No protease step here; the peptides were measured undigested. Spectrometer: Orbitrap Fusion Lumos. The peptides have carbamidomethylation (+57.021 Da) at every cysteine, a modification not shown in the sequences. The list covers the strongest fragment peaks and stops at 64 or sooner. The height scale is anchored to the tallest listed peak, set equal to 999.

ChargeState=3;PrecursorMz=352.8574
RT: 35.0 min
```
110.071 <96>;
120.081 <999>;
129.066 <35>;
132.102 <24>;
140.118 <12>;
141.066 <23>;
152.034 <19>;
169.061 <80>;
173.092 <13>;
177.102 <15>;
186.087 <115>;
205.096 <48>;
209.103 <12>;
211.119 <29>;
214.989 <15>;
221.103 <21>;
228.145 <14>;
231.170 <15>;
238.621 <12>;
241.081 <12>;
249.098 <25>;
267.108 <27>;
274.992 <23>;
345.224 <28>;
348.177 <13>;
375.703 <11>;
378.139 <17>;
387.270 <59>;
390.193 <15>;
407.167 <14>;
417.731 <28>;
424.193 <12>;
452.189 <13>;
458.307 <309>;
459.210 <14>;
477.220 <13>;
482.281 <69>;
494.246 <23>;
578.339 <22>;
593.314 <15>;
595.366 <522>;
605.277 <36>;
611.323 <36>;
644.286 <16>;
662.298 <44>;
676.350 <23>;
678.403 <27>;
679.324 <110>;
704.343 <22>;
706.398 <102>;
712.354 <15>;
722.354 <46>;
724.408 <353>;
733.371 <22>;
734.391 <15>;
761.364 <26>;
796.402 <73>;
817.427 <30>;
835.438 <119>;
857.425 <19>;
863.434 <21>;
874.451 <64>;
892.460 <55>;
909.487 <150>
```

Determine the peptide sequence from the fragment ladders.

At charge 3+, a precursor m/z of 352.8574 gives a neutral mass of 1055.550 Da.

y ladder from the C-terminus, baseline water + proton = 19.018:
y1 132.102: +113.084 = L/I
y2 231.170: +99.068 = V
y3 387.270: +156.100 = R
y4 458.307: +71.037 = A
y5 595.366: +137.059 = H
y6 724.408: +129.042 = E
y8 909.487: +185.079 = a mass that would fit A + N, or G + Q
From the end of the y ladder to the whole peptide (MH+): 147.07 = F

Partial sequence: F[gap 185.079]EHARVL. Leu and Ile weigh the same, so both are written L.

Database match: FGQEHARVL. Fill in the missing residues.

185.079 Da is GQ, whose residues add up to 185.080.
Total: 1055.551 Da calculated, 1055.550 Da from the precursor.

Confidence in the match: 99%
Matched peaks: 110.07 immonium H; 120.08 immonium F; 132.10 y1; 177.10 a2; 186.09 internal GQ; 205.10 b2; 209.10 internal HA; 228.15 internal AR; 231.17 y2; 249.10 internal EH-H2O; 267.11 internal EH; 387.27 y3; 417.73 y7-H2O^2; 452.19 internal GQEH; 458.31 y4; 494.25 internal EHAR; 578.34 y5-NH3; 595.37 y5; 706.40 y6-H2O; 724.41 y6; 835.44 y7-NH3; 892.46 y8-NH3; 909.49 y8